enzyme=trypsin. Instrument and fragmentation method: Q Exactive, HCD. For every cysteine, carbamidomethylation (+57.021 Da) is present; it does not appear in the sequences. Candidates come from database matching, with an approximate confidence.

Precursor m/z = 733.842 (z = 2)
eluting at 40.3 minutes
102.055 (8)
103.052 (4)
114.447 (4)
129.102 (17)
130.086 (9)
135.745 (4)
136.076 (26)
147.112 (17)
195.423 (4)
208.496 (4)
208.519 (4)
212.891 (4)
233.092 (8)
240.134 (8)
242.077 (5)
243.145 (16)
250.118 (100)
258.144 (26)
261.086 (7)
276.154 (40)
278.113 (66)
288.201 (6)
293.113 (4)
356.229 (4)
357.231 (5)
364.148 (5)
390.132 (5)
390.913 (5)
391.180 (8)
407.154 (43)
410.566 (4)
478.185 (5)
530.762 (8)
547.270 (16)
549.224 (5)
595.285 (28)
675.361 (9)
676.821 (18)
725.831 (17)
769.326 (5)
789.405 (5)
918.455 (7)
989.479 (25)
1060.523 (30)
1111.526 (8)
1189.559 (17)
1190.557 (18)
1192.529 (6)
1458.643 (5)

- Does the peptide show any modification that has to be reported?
  No, there is none to report.

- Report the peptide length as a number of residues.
  The peptide is 13 residues long.

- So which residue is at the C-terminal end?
  Lysine (K)

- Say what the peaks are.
  102.055: imm E
129.102: y1-H2O
130.086: y1-NH3
136.076: imm Y
147.112: y1
243.145: internal-NK
250.118: a2
258.144: y2-H2O
261.086: b2-NH3
276.154: y2
278.113: b2
293.113: internal-YE
364.148: internal-YEA
390.132: b3-NH3
391.180: y3
407.154: b3
478.185: b4
530.762: y10^2
547.270: y5
549.224: b5
595.285: y11^2
675.361: y6
676.821: y12^2
789.405: y7
918.455: y8
989.479: y9
1060.523: y10
1189.559: y11
1190.557: y11 M+1

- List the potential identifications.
  NYEAAENKGVDEK
Certainty: confident